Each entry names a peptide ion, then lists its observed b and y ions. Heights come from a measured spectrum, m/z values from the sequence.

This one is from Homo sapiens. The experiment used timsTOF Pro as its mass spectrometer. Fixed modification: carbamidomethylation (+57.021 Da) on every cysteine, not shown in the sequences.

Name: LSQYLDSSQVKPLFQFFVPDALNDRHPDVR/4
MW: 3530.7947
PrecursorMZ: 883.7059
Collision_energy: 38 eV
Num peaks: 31
274.187 92 y2
329.182 11 b3
389.214 75 y3
390.217 25 y6++
492.245 57 b4
596.813 69 y10++
605.329 45 b5
625.325 60 b11++
673.851 37 b12++
702.853 100 y12++
720.356 10 b6
752.387 59 y13++
779.427 21 y6
803.927 36 b14++
807.388 8 b7
825.921 33 y14++
899.455 83 y15++
941.491 38 b16++
963.484 43 y16++
1008.497 49 y8
1037.019 44 y17++
1093.561 58 y18++
1121.547 21 b10
1142.087 8 y19++
1192.618 19 y10
1249.642 20 b11
1255.669 33 y21++
1319.681 35 b23++
1363.214 66 y23++
1406.730 36 y24++
1523.775 8 b26++

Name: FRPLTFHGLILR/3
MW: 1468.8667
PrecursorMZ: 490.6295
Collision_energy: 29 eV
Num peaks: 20
288.203 18 y2
304.177 10 b2
308.184 18 b5++
354.729 48 y6++
401.230 6 b3
401.287 20 y3
428.264 17 y7++
450.248 22 b7++
478.759 26 b8++
514.314 26 b4
514.371 29 y4
535.301 22 b9++
571.393 100 y5
583.856 12 y10++
615.361 54 b5
708.452 17 y6
762.430 26 b6
855.520 12 y7
956.568 10 y8
1069.594 4 b9

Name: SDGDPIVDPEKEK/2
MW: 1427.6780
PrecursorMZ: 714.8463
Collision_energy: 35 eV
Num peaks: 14
203.066 86 b2
260.088 33 b3
375.115 66 b4
472.167 50 b5
533.293 25 y4
585.251 45 b6
630.346 84 y5
684.320 40 b7
745.373 33 y6
799.347 52 b8
844.441 58 y7
957.525 93 y8
1054.578 100 y9
1169.605 27 y10